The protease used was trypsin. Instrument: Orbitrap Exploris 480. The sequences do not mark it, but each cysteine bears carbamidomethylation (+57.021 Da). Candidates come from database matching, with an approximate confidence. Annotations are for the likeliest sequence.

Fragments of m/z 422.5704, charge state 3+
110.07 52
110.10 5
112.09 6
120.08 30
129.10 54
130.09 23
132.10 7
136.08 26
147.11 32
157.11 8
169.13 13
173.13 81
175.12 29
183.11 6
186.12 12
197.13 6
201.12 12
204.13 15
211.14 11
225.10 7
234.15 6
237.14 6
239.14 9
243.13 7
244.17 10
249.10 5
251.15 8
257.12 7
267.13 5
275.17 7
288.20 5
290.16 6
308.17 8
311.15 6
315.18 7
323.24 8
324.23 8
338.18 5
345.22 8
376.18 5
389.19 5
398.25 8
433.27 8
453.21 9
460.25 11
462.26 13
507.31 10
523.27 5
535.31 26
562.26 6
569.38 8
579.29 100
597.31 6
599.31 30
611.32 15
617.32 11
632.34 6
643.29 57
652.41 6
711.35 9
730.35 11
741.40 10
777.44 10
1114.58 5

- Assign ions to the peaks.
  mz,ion
110.07,immonium H
112.09,immonium R-17
129.10,y1-18
130.09,y1-17
147.11,y1
376.18,y4
398.25,b3
507.31,a4
535.31,b4
777.44,b6

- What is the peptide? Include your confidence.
  RIQHIELGGDK, high

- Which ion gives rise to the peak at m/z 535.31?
  It is b4 at m/z 535.31: the first 4 residues (RIQH), charge 1+.

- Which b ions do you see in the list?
  b3, b4 and b6.